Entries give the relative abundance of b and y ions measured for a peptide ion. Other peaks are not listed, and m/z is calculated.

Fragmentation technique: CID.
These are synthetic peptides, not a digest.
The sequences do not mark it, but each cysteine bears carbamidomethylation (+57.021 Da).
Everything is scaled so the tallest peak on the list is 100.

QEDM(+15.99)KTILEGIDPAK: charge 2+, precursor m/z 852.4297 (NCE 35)
315.203 100 y3
373.135 17 b3
430.230 17 y4
592.848 17 y11²⁺
600.335 50 y6
648.266 17 b5
666.366 67 y12²⁺
723.879 25 y13²⁺
729.378 17 y7
779.377 8 b14²⁺
788.400 17 y14²⁺
842.462 25 y8
955.546 25 y9
1056.594 42 y10
1104.524 8 b9
1184.688 25 y11
1331.724 42 y12
1389.657 42 b12

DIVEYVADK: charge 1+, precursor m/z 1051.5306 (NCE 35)
328.187 12 b3
333.177 16 y3
432.245 41 y4
457.229 52 b4
595.309 84 y5
620.293 100 b5
719.361 77 b6
724.351 52 y6
790.398 45 b7
823.420 45 y7
905.425 26 b8
936.504 64 y8

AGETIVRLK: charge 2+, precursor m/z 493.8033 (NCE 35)
147.113 2 y1
258.108 11 b3
260.197 7 y2
314.729 3 y5²⁺
359.156 15 b4
364.208 4 b7²⁺
365.253 31 y6²⁺
416.298 43 y3
420.751 39 b8²⁺
429.774 40 y7²⁺
458.285 55 y8²⁺
472.240 15 b5
515.366 100 y4
571.309 2 b6
628.450 55 y5
727.410 18 b7
729.498 57 y6
840.494 27 b8
858.541 12 y7
915.562 1 y8